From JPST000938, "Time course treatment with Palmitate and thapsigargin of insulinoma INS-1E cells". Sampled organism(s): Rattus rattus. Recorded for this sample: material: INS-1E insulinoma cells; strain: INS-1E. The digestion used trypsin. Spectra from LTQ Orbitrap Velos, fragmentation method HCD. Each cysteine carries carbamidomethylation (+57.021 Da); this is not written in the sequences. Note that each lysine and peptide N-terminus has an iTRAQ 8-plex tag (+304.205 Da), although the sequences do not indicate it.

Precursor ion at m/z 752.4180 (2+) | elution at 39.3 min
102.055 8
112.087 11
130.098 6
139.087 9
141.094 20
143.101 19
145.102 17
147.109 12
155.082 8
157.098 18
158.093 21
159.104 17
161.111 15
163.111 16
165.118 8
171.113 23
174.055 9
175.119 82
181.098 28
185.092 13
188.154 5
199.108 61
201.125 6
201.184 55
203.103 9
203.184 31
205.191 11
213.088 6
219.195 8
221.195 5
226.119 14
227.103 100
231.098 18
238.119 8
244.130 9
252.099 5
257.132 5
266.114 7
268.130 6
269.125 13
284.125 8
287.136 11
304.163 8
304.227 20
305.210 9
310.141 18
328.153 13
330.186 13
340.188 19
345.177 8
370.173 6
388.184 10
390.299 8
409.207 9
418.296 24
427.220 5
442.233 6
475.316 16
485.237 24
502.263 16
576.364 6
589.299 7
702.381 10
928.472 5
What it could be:
  LGTPELSPTER, 0.99
Modifications: only the fixed ones; Precursor mass error: -2.2 ppm; Matched intensity: 32%; Bonds covered: 8 of 10; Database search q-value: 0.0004; Protein match: Acetyl-CoA carboxylase 1 (Acaca, P11497); Precursor neutral mass: 1502.821 Da
Marked peaks: y1 = 175.12, b1 = 418.30, y4-17 = 485.24, y1-17 = 158.09, int PEL = 340.19, int TPE-18 = 310.14, b2 = 475.32, y4 = 502.26, int TPE = 328.15, y2-17 = 287.14, immonium R-17 = 112.09, y6 = 702.38, y3-17 = 388.18, whole tag = 305.21, y2 = 304.16, immonium E = 102.06, a1 = 390.30, y5 = 589.30, b3 = 576.36, int PELS = 427.22, y8 = 928.47